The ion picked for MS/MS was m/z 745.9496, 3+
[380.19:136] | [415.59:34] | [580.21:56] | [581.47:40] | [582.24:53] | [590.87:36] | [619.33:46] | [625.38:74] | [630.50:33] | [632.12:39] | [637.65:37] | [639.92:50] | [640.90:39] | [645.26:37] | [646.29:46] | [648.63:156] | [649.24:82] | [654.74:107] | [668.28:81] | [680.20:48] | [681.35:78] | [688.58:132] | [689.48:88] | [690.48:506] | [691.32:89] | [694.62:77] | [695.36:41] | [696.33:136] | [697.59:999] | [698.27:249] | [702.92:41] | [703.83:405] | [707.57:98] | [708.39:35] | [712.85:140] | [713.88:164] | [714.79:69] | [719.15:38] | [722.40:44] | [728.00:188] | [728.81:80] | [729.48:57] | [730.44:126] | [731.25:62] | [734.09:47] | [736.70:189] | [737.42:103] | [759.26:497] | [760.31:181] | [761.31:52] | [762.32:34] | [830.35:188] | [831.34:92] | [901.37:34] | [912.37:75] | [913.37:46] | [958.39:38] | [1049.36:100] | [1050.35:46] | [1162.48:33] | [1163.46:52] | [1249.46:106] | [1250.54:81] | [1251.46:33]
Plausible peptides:
1. AGEAS[Phospho]AES[Phospho]TGAADGAAPEEGEAK	toss-up, 60%
2. AGEAS[Phospho]AEST[Phospho]GAADGAAPEEGEAK	long shot, 25%
Taxon: Mus musculus
Measured neutral mass: 2234.827 Da
Annotated peaks for the leading candidate: 759.26 y7, 380.19 y7++, 830.35 y8, 901.37 y9, 958.39 y10, 696.33 b7, 1163.46 b12, 582.24 b12++, 703.83 b15++, 645.26 y6-NH3, 590.87 b13-H3PO4++, 619.33 b14-H3PO4++, 654.74 b15-H3PO4++, 690.48 b16-H3PO4++, 730.44 b16-H2O++, 668.28 b14++ or a7, 760.31 y7 13C, 831.34 y8 13C

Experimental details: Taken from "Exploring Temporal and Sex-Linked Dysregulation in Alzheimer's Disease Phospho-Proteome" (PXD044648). Species sampled: Mus musculus. Sample details: material: hippocampus; time: 9 months of age; extract: TiO2-enriched phosphopeptides. Peptides were produced with trypsin as the protease. Measured on LTQ Orbitrap Elite (CID). Low-resolution MS/MS; allow 0.5 m/z on fragment masses.